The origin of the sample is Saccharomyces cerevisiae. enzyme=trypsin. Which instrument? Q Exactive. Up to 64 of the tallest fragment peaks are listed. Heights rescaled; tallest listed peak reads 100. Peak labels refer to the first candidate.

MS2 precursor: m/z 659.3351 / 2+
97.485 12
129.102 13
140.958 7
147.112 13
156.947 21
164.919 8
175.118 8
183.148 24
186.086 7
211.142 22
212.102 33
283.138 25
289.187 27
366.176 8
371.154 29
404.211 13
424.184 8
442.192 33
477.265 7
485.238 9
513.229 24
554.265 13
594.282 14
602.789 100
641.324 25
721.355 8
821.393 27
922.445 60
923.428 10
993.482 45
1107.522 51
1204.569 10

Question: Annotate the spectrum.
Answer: y1 (147.112), y4 (477.265), y7 (821.393), y8 (922.445), y9 (993.482), y10 (1107.522), y10²⁺ (554.265), y11 (1204.569), y11²⁺ (602.789), b2 (211.142), y1-H2O (129.102), y11-NH3²⁺ (594.282), a2 (183.148), NA internal (186.086), PN internal (212.102), PNA internal (283.138)

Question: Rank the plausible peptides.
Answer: IPNATTENSKDK (very strong, 99%)